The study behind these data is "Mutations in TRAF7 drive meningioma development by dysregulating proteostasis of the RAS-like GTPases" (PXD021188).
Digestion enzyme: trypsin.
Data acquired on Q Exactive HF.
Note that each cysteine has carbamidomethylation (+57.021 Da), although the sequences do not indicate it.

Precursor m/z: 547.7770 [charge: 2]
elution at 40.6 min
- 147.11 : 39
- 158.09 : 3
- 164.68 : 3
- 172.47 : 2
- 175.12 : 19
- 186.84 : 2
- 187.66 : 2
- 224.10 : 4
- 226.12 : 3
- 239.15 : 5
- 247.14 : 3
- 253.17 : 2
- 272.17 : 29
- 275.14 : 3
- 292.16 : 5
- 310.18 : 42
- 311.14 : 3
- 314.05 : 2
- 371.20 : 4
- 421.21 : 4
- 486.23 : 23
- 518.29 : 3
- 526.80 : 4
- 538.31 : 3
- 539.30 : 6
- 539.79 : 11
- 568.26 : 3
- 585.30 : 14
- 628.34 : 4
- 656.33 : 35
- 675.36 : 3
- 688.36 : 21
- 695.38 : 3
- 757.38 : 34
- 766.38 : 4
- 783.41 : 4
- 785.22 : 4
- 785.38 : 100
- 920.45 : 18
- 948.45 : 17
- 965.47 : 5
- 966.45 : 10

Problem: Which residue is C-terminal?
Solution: Lysine (K)

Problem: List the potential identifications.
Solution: VRDDVAEYK
Certainty: high

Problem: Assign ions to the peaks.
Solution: y1+ (147.11) | y2+ (310.18) | b3+ (371.20) | b4+ (486.23) | b5+ (585.30) | b6+ (656.33) | b7+ (785.38) | b8+ (948.45) | y2-H2O+ (292.16) | y3-H2O+ (421.21) | b2-NH3+ (239.15) | a6+ (628.34) | a7+ (757.38) | a8+ (920.45)

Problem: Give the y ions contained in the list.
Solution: y1 and y2.